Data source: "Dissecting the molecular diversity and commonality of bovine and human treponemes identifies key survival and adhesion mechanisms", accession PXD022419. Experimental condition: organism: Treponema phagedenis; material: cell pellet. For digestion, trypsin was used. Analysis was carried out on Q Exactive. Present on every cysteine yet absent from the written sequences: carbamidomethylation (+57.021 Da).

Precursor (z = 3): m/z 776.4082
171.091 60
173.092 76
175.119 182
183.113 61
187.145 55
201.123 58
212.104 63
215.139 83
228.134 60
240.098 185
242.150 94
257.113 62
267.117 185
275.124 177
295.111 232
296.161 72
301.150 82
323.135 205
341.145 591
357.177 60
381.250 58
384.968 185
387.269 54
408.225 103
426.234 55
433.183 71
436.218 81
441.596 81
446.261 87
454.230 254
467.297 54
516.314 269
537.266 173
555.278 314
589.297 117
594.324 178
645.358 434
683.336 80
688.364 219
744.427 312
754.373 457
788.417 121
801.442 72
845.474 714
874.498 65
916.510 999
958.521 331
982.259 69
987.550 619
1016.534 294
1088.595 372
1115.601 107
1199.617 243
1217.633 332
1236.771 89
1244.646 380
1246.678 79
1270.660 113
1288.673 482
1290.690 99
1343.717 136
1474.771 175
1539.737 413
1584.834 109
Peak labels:
175.119: y(1)+ +R
387.269: y(3)+ +IV
516.314: y(4)+ +E
645.358: y(5)+ +E
744.427: y(6)+ +V
845.474: y(7)+ +T
916.510: y(8)+ +A
987.550: y(9)+ +A
1088.595: y(10)+ +T
1217.633: y(11)+ +E
1288.673: y(12)+ +A
1474.771: y(14)+ +SV
240.098: b(2)+ +[Gln->pyro-Glu]-QQ
341.145: b(3)+ +T
454.230: b(4)+ +L
555.278: b(5)+ +T
683.336: b(6)+ +Q
754.373: b(7)+ +A
1199.617: y(11)-H2O+
1270.660: y(12)-H2O+
323.135: b(3)-H2O+
436.218: b(4)-H2O+
537.266: b(5)-H2O+
212.104: a(2)+
426.234: a(4)+
173.092: internal TA
183.113: internal TV-H2O
187.145: internal TL-CO
201.123: internal TV
215.139: internal TL
301.150: internal TQA
Suggested sequence: [Gln->pyro-Glu]-QQTLTQAVSVAETAATVEEIVR
Confidence in the match: 99%
Error: +0.5 ppm
Explained intensity: 64%
Bond coverage: 18 of 21
From protein: Cache domain protein (TPHV1_210084, A0A0B7GYV9)
Residues: 433-454
Observed mass: 2326.203 Da
Order taken from the database: Q1-Q2, S9-V10, I20-V21